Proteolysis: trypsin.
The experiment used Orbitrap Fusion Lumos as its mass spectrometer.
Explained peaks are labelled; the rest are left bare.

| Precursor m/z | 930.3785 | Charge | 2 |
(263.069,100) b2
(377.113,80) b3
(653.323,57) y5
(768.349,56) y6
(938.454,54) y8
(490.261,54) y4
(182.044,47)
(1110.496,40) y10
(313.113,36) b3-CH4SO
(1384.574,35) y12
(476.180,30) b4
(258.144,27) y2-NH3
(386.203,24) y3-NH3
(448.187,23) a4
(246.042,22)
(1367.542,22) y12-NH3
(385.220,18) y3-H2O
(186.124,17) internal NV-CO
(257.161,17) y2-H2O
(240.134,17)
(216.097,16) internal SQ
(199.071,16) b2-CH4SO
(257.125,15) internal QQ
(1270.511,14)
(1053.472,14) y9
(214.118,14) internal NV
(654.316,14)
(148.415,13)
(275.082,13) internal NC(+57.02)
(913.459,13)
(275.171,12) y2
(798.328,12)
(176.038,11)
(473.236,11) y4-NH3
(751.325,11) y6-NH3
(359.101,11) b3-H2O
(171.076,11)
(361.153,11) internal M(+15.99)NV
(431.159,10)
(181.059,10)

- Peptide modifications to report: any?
  Yes. Present: oxidation on M2 and carbamidomethylation on C6.

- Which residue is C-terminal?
  Lysine (K).

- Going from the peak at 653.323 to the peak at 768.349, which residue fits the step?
  With a residue mass of 115.027, aspartate (D) matches the gap of 115.026.

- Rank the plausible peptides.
  1. DM(+15.99)NVNC(+57.02)GDGIDYSQQK, 99%

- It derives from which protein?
  Parkin coregulated gene protein homolog (g.27822, A0A1B6G4I2, Cuerna arida), residues 190 to 205.